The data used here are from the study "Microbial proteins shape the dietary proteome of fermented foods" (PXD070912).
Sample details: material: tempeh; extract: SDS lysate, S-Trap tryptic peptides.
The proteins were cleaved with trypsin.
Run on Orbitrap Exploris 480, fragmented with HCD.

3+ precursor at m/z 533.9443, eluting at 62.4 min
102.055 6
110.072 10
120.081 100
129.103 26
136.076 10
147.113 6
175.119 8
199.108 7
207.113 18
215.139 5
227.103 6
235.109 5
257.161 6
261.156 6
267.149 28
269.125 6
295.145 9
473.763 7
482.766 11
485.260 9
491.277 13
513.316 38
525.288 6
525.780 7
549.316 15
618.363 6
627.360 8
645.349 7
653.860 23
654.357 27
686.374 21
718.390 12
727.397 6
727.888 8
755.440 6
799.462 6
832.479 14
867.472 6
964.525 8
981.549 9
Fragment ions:
147.113: y1
261.156: y3
618.363: y6
227.103: b2
129.103: y1-H2O
199.108: a2
102.055: immonium E
110.072: immonium H
120.081: immonium F
136.076: immonium Y
Call: PEDIVYQHPLFGGK [fairly confident, 90%]
Modified residues: none | Theoretical neutral mass: 1598.8093 Da | Error: +1.1 ppm | Intensity explained: 34% | Bond coverage: 4 of 13 | Order taken from the database: P1-E2, D3-H8, P9-F11